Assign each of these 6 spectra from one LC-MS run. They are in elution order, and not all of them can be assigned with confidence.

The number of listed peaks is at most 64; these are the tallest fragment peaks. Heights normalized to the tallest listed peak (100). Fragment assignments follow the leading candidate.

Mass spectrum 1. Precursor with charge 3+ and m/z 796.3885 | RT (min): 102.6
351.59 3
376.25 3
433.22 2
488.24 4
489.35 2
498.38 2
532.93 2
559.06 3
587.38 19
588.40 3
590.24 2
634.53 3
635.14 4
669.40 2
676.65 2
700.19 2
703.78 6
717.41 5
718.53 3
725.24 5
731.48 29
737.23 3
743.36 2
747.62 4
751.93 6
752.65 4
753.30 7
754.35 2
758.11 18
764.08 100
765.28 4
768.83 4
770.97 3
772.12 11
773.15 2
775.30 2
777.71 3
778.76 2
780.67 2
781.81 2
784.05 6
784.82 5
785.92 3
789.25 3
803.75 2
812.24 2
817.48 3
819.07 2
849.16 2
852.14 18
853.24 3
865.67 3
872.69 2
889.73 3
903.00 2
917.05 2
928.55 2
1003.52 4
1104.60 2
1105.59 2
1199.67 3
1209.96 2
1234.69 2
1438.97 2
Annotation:
m/z 376.25: y1
m/z 717.41: b9^2
m/z 817.48: b11^2
m/z 703.78: b10-H3PO4^2
m/z 587.38: y4 or b1
m/z 852.14: b12-H3PO4^2 or y15-H3PO4^2
m/z 764.08: precursor-H3PO4^3
Putative peptide: [TMT6plex]-K[TMT6plex]DSGSSS[Phospho]VFAES[Phospho]PGGK[TMT6plex]
Chance of being right: 0.35
Other possibilities: [TMT6plex]-K[TMT6plex]DSGSS[Phospho]SVFAES[Phospho]PGGK[TMT6plex] 0.25; [TMT6plex]-K[TMT6plex]DSGS[Phospho]SSVFAES[Phospho]PGGK[TMT6plex] 0.25; [TMT6plex]-K[TMT6plex]DS[Phospho]GSSSVFAES[Phospho]PGGK[TMT6plex] 0.10
Positional isomers that this scan does not fully resolve.

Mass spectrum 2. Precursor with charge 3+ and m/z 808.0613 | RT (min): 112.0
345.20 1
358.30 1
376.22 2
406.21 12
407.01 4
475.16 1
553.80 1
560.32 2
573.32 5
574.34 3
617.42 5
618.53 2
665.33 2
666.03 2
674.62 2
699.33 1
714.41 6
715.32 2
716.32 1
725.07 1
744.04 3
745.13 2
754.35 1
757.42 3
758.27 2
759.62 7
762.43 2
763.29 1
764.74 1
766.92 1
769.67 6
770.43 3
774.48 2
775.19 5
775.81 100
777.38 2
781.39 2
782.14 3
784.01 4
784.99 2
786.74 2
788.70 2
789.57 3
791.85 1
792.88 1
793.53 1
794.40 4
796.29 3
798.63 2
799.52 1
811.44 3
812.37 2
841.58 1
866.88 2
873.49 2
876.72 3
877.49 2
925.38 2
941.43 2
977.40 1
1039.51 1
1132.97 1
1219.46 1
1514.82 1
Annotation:
m/z 617.42: y4
m/z 714.41: y5
m/z 811.44: y6
m/z 406.21: y6^2
m/z 573.32: b3
m/z 794.40: y6-NH3
m/z 876.72: y15-H3PO4^2
m/z 757.42: b12-H3PO4^2
m/z 775.81: precursor-H3PO4^3
m/z 618.53: y4+i
m/z 715.32: y5+i
m/z 812.37: y6+i
Putative peptide: [TMT6plex]-DLDGS[Phospho]YDQLTGHPPGPSK[TMT6plex]
Chance of being right: 0.90
Mods: a TMT 6/10/11-plex tag on the N-terminus, phosphorylation on S5 and a TMT 6/10/11-plex tag on K18
Elemental formula: C97[13C]8H163N24[15N]2O37P
Error: +0.1 ppm
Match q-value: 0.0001

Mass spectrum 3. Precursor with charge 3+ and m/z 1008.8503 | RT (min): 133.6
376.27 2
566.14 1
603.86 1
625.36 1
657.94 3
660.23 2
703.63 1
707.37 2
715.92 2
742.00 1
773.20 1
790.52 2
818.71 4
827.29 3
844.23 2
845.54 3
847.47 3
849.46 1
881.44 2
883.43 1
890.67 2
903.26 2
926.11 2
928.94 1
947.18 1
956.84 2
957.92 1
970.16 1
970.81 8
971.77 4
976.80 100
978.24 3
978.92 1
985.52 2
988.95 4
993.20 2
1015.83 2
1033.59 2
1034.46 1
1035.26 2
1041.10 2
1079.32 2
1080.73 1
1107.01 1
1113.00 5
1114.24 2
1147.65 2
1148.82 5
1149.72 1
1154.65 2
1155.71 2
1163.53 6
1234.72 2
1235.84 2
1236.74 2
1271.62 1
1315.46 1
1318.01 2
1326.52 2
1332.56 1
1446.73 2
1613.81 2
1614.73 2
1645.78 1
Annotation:
m/z 376.27: y1
m/z 1154.65: y17^2
m/z 1113.00: b18-H3PO4^2
m/z 1163.53: b19-H3PO4^2
Putative peptide: [TMT6plex]-GEETAMWISGPGPAPSK[TMT6plex]S[Phospho]TPEK[TMT6plex]
Chance of being right: 0.35
Other possibilities: [TMT6plex]-GEETAMWISGPGPAPS[Phospho]K[TMT6plex]STPEK[TMT6plex] 0.30; [TMT6plex]-GEETAMWISGPGPAPSK[TMT6plex]ST[Phospho]PEK[TMT6plex] 0.20; [TMT6plex]-GEETAMWIS[Phospho]GPGPAPSK[TMT6plex]STPEK[TMT6plex] 0.05
Positional isomers that this scan does not fully resolve.

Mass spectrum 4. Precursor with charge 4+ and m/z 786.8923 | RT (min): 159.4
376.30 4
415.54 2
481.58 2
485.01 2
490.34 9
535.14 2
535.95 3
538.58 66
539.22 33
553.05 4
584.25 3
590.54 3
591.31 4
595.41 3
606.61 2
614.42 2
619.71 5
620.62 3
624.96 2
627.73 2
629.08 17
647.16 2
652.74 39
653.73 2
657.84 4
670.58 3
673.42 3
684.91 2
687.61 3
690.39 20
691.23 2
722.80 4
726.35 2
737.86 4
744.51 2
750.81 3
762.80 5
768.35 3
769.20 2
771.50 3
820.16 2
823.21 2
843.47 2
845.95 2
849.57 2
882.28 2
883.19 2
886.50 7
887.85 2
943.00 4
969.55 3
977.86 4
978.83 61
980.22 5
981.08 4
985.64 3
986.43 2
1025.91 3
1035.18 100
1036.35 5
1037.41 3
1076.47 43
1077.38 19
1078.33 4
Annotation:
m/z 1076.47: y10
m/z 539.22: y10^2
m/z 843.47: b6
m/z 978.83: b14^2
m/z 1035.18: b15^2
m/z 490.34: y9^2 or y5-NH3
m/z 1077.38: y10+i
Putative peptide: [TMT6plex]-SS[Phospho]STGNLLDK[TMT6plex]DDLALPPPDYGTSSR
Chance of being right: 0.30
Other possibilities: [TMT6plex]-SSS[Phospho]TGNLLDK[TMT6plex]DDLALPPPDYGTSSR 0.30; [TMT6plex]-S[Phospho]SSTGNLLDK[TMT6plex]DDLALPPPDYGTSSR 0.20; [TMT6plex]-SSST[Phospho]GNLLDK[TMT6plex]DDLALPPPDYGTSSR 0.15
Positional isomers that this scan does not fully resolve.

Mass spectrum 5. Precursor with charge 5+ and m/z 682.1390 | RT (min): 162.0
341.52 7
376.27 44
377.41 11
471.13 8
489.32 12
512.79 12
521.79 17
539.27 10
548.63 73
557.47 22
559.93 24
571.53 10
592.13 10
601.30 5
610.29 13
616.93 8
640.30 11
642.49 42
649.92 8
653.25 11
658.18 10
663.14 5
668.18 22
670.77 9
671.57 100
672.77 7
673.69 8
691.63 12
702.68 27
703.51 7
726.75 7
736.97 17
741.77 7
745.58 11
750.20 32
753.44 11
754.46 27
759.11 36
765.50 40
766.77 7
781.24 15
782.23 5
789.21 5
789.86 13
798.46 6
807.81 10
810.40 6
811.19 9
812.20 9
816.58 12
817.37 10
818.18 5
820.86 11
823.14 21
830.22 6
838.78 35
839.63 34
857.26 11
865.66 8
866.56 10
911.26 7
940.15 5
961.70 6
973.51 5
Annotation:
m/z 376.27: y1
m/z 489.32: y2
m/z 765.50: y20^3
m/z 789.21: y21^3
m/z 610.29: b4
m/z 816.58: b15^2
m/z 377.41: y1+i
Putative peptide: [TMT6plex]-SPPVAMETASTGMAAVPDALDHS[Phospho]PSSTLK[TMT6plex]
Chance of being right: 0.35
Other possibilities: [TMT6plex]-SPPVAMETASTGMAAVPDALDHSPSS[Phospho]TLK[TMT6plex] 0.25; [TMT6plex]-SPPVAMETASTGMAAVPDALDHSPS[Phospho]STLK[TMT6plex] 0.15; [TMT6plex]-SPPVAMETASTGMAAVPDALDHSPSST[Phospho]LK[TMT6plex] 0.15
Positional isomers that this scan does not fully resolve.

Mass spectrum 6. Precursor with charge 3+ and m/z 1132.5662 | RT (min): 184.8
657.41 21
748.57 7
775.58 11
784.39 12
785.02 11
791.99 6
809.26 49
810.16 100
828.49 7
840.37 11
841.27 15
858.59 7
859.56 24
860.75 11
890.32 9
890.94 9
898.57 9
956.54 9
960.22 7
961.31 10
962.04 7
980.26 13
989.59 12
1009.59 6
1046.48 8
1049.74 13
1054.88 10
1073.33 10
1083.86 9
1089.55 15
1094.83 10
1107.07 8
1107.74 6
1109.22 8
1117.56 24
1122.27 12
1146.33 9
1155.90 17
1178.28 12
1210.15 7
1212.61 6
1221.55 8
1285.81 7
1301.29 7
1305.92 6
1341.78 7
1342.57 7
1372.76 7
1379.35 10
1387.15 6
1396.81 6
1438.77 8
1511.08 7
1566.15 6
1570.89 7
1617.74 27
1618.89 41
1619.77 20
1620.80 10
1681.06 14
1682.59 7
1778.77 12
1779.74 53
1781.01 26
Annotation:
m/z 657.41: y4
m/z 859.56: y6
m/z 1617.74: y13
m/z 809.26: y13^2
m/z 858.59: b6
m/z 1438.77: b11
m/z 1778.77: b15
m/z 890.32: b15^2
m/z 1046.48: b18^2
m/z 956.54: b7-NH3
m/z 1117.56: b19-H2O^2
m/z 840.37: b14^2 or b6-H2O
m/z 860.75: y6+i
Putative peptide: [TMT6plex]-QVSVTNDGS[Phospho]QLGALVPSEC[Carbamidomethyl]GDLSDPALK[TMT6plex]
Chance of being right: 0.45
Other possibilities: [TMT6plex]-QVS[Phospho]VTNDGSQLGALVPSEC[Carbamidomethyl]GDLSDPALK[TMT6plex] 0.10; [TMT6plex]-QVSVT[Phospho]NDGSQLGALVPSEC[Carbamidomethyl]GDLSDPALK[TMT6plex] 0.05
Positional isomers that this scan does not fully resolve.

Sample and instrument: Sample: Mus musculus. The study asks how striatal RasGRP1 contributes to L-DOPA-induced dyskinesia in a 6-hydroxydopamine lesioned mouse model of Parkinson disease. Striatum from wild type and RasGRP1 knockout mice treated with L-DOPA was analysed by TMT-labelled phosphoproteomics, with both genotypes multiplexed in each plex. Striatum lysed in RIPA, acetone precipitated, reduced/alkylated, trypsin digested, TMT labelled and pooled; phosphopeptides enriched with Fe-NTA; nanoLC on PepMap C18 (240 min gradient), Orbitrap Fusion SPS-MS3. Recorded for this sample: material: striatum; treatment: L-DOPA; extract: phosphopeptide enrichment (Fe-NTA). Cleaved with trypsin. The measurements used Orbitrap Fusion as the mass spectrometer and CID for fragmentation. MS2 resolution: low (0.5 m/z tolerance).